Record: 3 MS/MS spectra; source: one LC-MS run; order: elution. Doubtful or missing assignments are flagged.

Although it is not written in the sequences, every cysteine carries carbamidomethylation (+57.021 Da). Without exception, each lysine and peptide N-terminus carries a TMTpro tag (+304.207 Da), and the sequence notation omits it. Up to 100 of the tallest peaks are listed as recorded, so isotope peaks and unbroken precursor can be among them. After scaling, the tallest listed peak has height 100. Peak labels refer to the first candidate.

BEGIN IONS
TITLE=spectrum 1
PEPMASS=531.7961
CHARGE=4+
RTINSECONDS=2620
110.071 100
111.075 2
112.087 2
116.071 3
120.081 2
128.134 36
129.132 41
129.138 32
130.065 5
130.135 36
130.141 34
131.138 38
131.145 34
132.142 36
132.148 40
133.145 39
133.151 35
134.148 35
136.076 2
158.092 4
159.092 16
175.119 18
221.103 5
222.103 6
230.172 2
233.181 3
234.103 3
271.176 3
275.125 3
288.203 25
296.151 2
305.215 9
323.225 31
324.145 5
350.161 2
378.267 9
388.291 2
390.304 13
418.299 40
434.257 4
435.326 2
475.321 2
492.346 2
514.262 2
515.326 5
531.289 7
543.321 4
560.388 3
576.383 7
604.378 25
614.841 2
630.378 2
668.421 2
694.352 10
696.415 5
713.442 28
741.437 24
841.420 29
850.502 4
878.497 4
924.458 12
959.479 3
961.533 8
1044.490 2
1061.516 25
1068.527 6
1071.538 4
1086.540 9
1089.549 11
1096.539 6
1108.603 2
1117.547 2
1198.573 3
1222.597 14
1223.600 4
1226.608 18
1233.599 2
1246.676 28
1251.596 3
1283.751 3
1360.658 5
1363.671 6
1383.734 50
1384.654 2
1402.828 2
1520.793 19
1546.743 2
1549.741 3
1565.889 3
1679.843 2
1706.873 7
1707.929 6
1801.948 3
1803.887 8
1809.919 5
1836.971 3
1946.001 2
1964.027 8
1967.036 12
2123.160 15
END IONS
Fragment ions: nothing assigned
Possible sequences: none found
Precursor neutral mass: 2123.155 Da

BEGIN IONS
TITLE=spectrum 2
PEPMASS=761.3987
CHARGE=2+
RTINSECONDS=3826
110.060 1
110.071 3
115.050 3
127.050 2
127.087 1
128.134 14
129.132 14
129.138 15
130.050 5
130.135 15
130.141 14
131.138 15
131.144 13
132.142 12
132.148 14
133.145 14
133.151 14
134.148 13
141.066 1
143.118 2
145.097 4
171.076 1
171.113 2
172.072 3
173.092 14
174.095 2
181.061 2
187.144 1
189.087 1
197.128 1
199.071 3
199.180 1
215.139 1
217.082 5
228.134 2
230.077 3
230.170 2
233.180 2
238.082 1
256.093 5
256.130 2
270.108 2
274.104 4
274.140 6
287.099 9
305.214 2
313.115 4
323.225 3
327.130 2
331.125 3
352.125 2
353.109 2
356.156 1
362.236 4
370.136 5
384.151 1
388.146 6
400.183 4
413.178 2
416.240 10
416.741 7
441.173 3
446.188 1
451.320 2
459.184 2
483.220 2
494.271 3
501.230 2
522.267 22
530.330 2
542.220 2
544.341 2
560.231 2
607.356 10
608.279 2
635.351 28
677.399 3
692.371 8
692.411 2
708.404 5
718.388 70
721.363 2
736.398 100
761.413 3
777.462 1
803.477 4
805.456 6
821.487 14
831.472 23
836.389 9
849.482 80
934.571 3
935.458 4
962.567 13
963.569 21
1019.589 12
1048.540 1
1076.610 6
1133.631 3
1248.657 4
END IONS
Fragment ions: nothing assigned
Possible sequences: unidentified
Precursor neutral mass: 1520.783 Da

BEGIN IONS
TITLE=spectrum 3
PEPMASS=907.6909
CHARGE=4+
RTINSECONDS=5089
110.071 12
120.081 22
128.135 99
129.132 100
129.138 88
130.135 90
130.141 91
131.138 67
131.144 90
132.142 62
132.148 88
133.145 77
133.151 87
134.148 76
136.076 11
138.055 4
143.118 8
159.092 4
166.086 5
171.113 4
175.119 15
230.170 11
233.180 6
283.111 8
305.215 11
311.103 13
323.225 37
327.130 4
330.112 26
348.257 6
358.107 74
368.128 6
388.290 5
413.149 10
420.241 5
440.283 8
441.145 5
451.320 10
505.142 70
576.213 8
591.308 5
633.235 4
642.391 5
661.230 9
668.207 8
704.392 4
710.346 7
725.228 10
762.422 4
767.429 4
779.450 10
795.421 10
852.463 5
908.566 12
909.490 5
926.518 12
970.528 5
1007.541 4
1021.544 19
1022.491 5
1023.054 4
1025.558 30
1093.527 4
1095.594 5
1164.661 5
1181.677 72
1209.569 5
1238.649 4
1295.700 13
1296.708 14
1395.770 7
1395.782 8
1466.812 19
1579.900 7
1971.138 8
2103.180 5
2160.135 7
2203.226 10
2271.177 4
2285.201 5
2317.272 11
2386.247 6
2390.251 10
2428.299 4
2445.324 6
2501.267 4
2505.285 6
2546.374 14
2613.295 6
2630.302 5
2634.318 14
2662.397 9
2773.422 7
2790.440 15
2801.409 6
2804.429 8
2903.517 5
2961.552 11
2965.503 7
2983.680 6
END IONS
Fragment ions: nothing assigned
Possible sequences: no confident match
Precursor neutral mass: 3626.734 Da

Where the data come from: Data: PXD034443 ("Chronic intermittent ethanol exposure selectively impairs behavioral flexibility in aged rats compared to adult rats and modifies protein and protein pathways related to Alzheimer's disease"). Species sampled: Rattus norvegicus. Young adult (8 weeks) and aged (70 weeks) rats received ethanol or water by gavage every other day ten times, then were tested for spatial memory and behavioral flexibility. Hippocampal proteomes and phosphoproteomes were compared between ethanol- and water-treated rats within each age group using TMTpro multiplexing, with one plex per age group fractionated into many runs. The enzyme used for digestion was trypsin. MS/MS acquired on Q Exactive HF.